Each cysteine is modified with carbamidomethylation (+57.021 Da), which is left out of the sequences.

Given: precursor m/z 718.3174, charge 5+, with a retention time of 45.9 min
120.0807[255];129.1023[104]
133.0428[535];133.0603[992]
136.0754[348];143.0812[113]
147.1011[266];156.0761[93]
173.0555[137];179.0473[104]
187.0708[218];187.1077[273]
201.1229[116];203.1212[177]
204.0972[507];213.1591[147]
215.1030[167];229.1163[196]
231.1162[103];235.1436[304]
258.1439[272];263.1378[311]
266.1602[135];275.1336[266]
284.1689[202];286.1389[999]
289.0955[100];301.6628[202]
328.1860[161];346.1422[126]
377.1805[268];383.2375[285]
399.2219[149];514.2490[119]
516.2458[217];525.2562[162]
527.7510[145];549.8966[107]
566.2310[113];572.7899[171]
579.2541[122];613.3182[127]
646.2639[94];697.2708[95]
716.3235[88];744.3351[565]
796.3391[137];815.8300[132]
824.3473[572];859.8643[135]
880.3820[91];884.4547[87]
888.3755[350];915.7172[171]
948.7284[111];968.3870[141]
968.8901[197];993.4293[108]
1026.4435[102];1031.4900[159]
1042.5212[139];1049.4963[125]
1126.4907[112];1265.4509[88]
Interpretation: DGLLDVMVGDNHAAMLCGACGNFDGDRNNDVHK - fairly high, 90%
Calculated mass: 3586.5446 Da
Precursor mass error: +1.7 ppm
Explained intensity: 46%
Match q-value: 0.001
Taxon: Mus musculus
Fragment assignments:
286.1389,b3
824.3473,y14^2
744.3351,y13^2
133.0428,C(cam) immonium
888.3755,y16^2
383.2375,y3
258.1439,a3
120.0807,F immonium
284.1689,y2
968.8901,y17^2 isotope
915.7172,y25^3
328.1860,internal-LDV
399.2219,b4
527.7510,y9^2
968.3870,y17^2
173.0555,b2
859.8643,y15^2
266.1602,y2-18
815.8300,y14-17^2
613.3182,b6
346.1422,internal-DVM
514.2490,b5
948.7284,y26^3
549.8966,y14^3
129.1023,y1-18
289.0955,internal-CGA

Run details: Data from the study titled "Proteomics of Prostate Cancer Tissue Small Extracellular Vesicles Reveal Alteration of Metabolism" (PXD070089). Sample source (organism): Mus musculus. Experimental condition: material: prostate tissue small extracellular vesicles; extract: ultracentrifugation with iodixanol density cushion. Peptides were generated by digestion with trypsin. Acquired on Q Exactive HF with HCD.